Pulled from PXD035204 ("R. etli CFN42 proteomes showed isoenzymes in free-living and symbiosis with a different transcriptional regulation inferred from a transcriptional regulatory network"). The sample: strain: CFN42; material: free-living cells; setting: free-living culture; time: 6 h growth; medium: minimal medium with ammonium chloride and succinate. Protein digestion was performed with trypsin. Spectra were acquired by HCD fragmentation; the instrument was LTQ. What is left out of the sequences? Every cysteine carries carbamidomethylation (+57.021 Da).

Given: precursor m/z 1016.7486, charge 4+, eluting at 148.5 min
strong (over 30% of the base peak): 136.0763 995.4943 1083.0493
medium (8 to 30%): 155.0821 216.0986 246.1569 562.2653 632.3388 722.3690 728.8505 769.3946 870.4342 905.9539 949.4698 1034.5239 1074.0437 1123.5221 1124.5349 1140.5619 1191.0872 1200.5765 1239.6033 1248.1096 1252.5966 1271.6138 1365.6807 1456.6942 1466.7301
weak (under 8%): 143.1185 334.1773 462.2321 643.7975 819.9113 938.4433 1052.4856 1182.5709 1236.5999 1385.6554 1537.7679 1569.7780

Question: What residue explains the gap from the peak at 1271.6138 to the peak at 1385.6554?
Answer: Gap 114.0416: asparagine (N), residue mass 114.0429.

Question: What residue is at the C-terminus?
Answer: Arginine [R].

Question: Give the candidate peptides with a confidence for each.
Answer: GIYPEGMHTTIANALNTDPGISATTATLQEPEHGLSEAR 0.99

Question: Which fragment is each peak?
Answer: 136.0763 is Y immonium | 143.1185 is a2 | 155.0821 is int PG | 216.0986 is int NT | 246.1569 is y2 | 334.1773 is b3 | 462.2321 is y4 | 632.3388 is y6 | 722.3690 is y21+++ | 728.8505 is b14++ | 769.3946 is y7 | 819.9113 is y15++ | 870.4342 is y16++ | 905.9539 is y17++ | 949.4698 is y18++ | 995.4943 is y9 | 1034.5239 is y20++ | 1074.0437 is y21-H2O++ | 1083.0493 is y21++ | 1124.5349 is y10 | 1140.5619 is y22++ | 1182.5709 is b11-H2O | 1191.0872 is y23++ | 1200.5765 is b11 | 1239.6033 is y24-NH3++ | 1248.1096 is y24++ | 1252.5966 is y11 | 1271.6138 is b12 | 1365.6807 is y12 | 1385.6554 is b13 | 1456.6942 is b14 | 1466.7301 is y13 | 1537.7679 is y14 | 1569.7780 is b15

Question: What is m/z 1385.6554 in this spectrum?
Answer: m/z 1385.6554: b13, the first 13 residues (GIYPEGMHTTIAN), charge 1+.